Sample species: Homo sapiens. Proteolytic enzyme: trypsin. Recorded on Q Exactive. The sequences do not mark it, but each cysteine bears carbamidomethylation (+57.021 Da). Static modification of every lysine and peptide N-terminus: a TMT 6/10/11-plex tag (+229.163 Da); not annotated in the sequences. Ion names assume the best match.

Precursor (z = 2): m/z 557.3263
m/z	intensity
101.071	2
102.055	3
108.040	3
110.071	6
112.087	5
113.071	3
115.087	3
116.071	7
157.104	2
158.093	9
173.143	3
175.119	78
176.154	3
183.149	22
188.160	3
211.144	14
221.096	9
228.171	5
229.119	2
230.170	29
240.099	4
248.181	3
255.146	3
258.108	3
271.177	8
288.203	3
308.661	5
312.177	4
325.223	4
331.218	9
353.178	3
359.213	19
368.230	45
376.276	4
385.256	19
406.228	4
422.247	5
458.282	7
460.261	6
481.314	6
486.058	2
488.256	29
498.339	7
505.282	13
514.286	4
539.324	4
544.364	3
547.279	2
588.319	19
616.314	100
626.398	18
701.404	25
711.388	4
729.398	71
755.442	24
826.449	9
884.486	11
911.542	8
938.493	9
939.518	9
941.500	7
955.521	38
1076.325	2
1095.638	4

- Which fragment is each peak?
  175.12 [y1]; 288.20 [y2]; 385.26 [y3]; 498.34 [y4]; 626.40 [y5]; 755.44 [y6]; 359.21 [b1]; 488.26 [b2]; 616.31 [b3]; 729.40 [b4]; 826.45 [b5]; 158.09 [y1-NH3]; 271.18 [y2-NH3]; 368.23 [y3-NH3]; 481.31 [y4-NH3]; 711.39 [b4-H2O]; 331.22 [a1]; 460.26 [a2]; 588.32 [a3]; 701.40 [a4]; 183.15 [int. LP-CO]; 211.14 [int. LP]; 240.10 [int. EQ-H2O]; 258.11 [int. EQ]; 101.07 [Q immonium]; 102.06 [E immonium]; 112.09 [R-NH3 immonium]; 230.17 [intact tag]

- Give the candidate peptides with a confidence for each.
  EEQLPLR (near certain, 99%)

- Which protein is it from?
  SH2 domain-containing protein 4A (SH2D4A, Q9H788), residues 328 to 334.

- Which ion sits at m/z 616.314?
  m/z 616.314 is b3: the first 3 residues (EEQ), charge 1+.